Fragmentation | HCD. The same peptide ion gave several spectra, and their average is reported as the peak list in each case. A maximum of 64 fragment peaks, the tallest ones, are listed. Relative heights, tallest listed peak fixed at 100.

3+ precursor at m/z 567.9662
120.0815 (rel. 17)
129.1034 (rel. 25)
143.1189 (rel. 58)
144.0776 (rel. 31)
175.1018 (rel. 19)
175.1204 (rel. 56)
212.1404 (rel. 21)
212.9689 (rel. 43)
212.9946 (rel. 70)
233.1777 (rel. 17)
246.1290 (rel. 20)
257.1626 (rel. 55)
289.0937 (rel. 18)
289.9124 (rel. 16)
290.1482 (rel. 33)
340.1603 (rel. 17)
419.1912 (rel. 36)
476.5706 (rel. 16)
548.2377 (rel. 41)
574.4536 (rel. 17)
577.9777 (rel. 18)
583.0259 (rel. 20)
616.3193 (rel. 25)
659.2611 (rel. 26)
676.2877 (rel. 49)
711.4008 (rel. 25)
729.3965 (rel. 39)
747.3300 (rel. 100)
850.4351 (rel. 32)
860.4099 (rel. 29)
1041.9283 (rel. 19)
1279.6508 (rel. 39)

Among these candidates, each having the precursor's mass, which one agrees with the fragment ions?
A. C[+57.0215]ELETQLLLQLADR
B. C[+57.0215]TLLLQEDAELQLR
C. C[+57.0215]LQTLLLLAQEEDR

C, peptide C[+57.0215]LQTLLLLAQEEDR. Count of matched b and y ions: 2 for A, 2 for B and 9 for C.

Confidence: firm, 99%
Identified fragments: 175.1204: y1+, 246.1290: a2+, 290.1482: y2+, 419.1912: y3+, 548.2377: y4+, 616.3193: b5+, 659.2611: y5-NH3+, 676.2877: y5+, 711.4008: b6-H2O+, 729.3965: b6+, 747.3300: y6+, 860.4099: y7+